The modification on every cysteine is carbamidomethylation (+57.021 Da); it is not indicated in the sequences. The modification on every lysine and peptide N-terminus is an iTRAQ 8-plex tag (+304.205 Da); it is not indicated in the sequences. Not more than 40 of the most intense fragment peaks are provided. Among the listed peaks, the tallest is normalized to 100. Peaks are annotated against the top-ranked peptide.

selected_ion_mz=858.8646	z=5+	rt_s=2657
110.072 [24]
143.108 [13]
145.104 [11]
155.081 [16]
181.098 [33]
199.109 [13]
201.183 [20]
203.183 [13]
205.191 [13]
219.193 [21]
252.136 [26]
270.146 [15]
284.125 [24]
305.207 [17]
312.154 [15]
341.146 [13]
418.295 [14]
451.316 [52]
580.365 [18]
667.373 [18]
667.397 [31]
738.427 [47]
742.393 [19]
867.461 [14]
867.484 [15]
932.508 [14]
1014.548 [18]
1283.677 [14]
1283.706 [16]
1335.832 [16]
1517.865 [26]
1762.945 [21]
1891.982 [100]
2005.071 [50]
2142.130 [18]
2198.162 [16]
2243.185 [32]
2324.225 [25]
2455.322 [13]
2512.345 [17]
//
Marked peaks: {"451.316": "y1", "580.365": "y2", "667.397": "y3", "738.427": "y4", "867.461": "y5", "1014.548": "y6", "1283.677": "y9", "418.295": "b1", "1517.865": "b12", "1762.945": "b14", "1891.982": "b15", "2005.071": "b16", "2142.130": "b17", "2243.185": "b18", "2455.322": "b20", "2512.345": "b21", "932.508": "b24^3", "2324.225": "b19-H2O", "155.081": "int. GP", "181.098": "int. PT-H2O", "199.109": "int. PT", "252.136": "int. PTA-H2O", "270.146": "int. PTA", "284.125": "int. PGE", "341.146": "int. GPGE", "110.072": "imm. H"}
Sequence: LGTIRPSSSVTNMNEIHTVLGPGEVLPTAFEASEK
Probability: 99%
Molecular formula: C174[13C]14H309N49[15N]2O60S | Precursor mass error: +0.9 ppm | Share of listed intensity explained: 75% | Organism: Felis catus | Measured neutral mass: 4289.287 Da | Stretches of unproven order: G2-N12, M13-N14, V19-L20, P22-E24, V25-L26, P27-A29

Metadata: The sample analysed here came from Felis catus. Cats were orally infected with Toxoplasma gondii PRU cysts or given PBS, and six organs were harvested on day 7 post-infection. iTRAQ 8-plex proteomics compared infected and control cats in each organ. Experimental condition: time: 7 days post-infection. The digesting enzyme was trypsin. Measurements were performed with TripleTOF 5600 as the instrument.